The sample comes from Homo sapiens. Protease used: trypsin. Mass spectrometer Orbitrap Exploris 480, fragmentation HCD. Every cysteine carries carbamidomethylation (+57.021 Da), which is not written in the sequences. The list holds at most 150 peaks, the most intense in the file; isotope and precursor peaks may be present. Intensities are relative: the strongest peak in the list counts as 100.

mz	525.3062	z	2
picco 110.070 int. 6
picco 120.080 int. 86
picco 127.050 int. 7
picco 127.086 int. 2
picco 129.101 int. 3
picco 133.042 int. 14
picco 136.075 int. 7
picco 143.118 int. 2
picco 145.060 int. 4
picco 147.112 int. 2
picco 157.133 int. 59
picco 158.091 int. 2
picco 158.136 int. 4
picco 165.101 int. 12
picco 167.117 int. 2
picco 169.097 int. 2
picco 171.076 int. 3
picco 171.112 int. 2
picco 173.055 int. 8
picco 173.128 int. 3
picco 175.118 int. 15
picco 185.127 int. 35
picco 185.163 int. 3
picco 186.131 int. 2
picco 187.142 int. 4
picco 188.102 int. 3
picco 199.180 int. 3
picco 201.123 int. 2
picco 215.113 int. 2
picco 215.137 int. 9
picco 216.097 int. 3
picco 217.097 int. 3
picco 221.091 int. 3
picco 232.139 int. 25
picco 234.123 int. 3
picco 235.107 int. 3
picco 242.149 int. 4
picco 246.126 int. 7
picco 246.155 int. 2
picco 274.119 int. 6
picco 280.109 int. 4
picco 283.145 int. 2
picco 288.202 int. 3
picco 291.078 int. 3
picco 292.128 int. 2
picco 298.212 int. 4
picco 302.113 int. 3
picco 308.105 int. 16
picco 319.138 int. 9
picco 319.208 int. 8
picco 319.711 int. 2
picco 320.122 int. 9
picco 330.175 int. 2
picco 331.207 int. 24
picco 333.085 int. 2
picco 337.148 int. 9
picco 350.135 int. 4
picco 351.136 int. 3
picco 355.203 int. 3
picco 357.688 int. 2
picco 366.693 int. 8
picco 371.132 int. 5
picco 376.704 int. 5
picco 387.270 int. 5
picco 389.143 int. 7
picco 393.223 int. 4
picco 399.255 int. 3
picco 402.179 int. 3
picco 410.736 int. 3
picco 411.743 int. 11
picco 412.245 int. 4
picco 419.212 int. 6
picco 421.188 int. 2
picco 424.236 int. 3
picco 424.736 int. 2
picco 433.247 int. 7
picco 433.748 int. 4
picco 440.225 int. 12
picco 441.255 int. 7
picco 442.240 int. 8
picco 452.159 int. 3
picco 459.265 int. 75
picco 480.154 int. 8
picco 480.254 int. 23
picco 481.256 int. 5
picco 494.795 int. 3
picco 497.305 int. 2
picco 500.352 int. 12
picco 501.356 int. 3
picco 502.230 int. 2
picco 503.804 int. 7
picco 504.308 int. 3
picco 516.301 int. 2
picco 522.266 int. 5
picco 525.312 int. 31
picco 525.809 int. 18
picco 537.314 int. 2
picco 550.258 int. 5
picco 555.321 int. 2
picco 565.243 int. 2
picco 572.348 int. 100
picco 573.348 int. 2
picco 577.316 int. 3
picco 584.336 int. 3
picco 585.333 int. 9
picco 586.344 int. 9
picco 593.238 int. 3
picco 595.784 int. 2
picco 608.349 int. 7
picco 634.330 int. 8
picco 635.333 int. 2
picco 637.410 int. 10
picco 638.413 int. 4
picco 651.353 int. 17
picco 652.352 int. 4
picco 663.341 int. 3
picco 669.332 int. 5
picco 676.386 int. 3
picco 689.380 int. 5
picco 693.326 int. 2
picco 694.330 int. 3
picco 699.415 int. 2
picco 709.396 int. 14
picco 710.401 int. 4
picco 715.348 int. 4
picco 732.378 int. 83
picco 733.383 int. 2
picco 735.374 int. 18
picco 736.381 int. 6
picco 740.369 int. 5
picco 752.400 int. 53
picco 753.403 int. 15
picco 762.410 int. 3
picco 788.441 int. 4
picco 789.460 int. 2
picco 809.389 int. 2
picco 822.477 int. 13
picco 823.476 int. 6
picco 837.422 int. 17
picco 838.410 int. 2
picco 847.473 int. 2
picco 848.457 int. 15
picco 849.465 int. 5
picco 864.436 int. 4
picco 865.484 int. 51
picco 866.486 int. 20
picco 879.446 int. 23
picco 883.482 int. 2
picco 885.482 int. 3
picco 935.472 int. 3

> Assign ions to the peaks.
175.118 → y1 +R
246.155 → y2 +A
393.223 → y3 +F
480.254 → y4 +S
651.353 → y5 +K(+43.01)
752.400 → y6 +T
376.704 → y6^2
865.484 → y7 +I
433.247 → y7^2
185.127 → b2 +AI
298.212 → b3 +I
399.255 → b4 +T
158.091 → y1-NH3
634.330 → y5-NH3
735.374 → y6-NH3
847.473 → y7-H2O
848.457 → y7-NH3
424.236 → y7-H2O^2
167.117 → b2-H2O
157.133 → a2
516.301 → precursor-H2O^2
120.080 → Imm-F
158.136 → a2+i
186.131 → b2+i
424.736 → y7-H2O^2+i
433.748 → y7^2+i
481.256 → y4+i
635.333 → y5-NH3+i
652.352 → y5+i
736.381 → y6-NH3+i
753.403 → y6+i
849.465 → y7-NH3+i
866.486 → y7+i

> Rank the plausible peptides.
AIITK(+43.01)SFAR (90%)

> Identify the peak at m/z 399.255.
The peak at m/z 399.255 is assigned to b4, which represents the first 4 residues (AIIT), charge 1+.

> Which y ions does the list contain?
y1, y2, y3, y4, y5, y6 and y7.

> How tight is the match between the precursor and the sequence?
The calculated value is m/z 525.3087, and the resulting error is -4.8 ppm.